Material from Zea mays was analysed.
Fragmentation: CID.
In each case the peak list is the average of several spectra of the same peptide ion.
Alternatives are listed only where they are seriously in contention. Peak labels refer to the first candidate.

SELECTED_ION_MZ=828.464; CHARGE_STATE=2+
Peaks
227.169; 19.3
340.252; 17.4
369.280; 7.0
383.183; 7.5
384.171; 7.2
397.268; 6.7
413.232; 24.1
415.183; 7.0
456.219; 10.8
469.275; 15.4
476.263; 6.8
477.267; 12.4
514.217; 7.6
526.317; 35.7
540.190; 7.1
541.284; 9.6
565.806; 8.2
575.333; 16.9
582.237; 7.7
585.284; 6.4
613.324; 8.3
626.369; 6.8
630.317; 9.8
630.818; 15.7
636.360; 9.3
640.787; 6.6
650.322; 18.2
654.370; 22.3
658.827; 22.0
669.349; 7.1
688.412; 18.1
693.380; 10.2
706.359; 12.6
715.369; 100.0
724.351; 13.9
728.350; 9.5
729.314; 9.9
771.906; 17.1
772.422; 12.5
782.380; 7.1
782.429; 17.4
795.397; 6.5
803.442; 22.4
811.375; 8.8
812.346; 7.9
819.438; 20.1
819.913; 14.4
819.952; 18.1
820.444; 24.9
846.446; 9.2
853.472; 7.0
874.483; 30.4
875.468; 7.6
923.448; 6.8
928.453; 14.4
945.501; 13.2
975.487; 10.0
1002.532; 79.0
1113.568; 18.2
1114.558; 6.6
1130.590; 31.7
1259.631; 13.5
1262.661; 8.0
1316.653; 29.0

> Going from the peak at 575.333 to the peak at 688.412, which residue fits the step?
The peaks are 113.079 apart, matching leucine or isoleucine (L/I) with residue mass 113.084.

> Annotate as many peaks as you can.
y14²⁺ = 715.369, y10 = 1002.532, b5 = 526.317, y11 = 1130.590, y8 = 874.483, y13 = 1316.653, precursor-NH3²⁺ 13C = 820.444, internal-LLGE = 413.232, y7 = 803.442, b6 = 654.370, y13²⁺ = 658.827, precursor-H2O²⁺ = 819.438, b2 = 227.169, y13-NH3²⁺ = 650.322, y11-NH3 = 1113.568, precursor-NH3²⁺ = 819.952, y6 = 688.412, b8 = 782.429, b3 = 340.252, y15²⁺ = 771.906, y5 = 575.333, y12 = 1259.631, y9 = 945.501, y14-H2O²⁺ = 706.359, b7-H2O = 693.380, y12²⁺ = 630.317, b6-H2O = 636.360, y11²⁺ = 565.806, b9 = 853.472, a4 = 369.280, a6 = 626.369, y4 = 476.263, b4 = 397.268, y11-NH3 13C = 1114.558

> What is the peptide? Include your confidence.
ILLGEQGAADLVETVK (secure, 99%)

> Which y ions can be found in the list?
y4, y5, y6, y7, y8, y9, y10, y11, y12, y13, y14 and y15.